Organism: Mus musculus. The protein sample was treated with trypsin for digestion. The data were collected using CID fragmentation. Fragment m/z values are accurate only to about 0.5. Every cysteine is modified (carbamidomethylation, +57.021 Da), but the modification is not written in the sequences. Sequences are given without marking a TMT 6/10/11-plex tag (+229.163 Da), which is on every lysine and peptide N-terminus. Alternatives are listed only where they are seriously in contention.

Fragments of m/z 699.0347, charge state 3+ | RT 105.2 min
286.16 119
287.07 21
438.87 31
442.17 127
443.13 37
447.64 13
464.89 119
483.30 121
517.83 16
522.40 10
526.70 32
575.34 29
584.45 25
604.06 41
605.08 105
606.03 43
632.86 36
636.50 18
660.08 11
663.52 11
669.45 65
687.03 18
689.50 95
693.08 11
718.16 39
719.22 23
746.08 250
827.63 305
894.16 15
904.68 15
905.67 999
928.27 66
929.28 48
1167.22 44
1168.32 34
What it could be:
#1 EATESFASDPILYRPVA [very strong, 99%]
PTMs: only the fixed ones
Theoretical neutral mass: 2094.0836 Da
Error: -0.6 ppm
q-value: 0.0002
Organism: Mus musculus
Observed mass: 2094.082 Da
Termini: one end was not made by the enzyme
Residues the ladder does not order: E1-E4, S5-A7, P15-A17
Fragment matches: [(286.16, "y3"), (442.17, "y4"), (605.08, "y5"), (928.27, "y8"), (464.89, "y8++"), (660.08, "b4"), (483.30, "b7++"), (526.70, "b8++"), (1167.22, "b9"), (632.86, "b10++"), (689.50, "b11++"), (746.08, "b12++"), (827.63, "b13++"), (905.67, "b14++"), (443.13, "y4 M+1"), (606.03, "y5 M+1"), (929.28, "y8 M+1"), (1168.32, "b9 M+1")]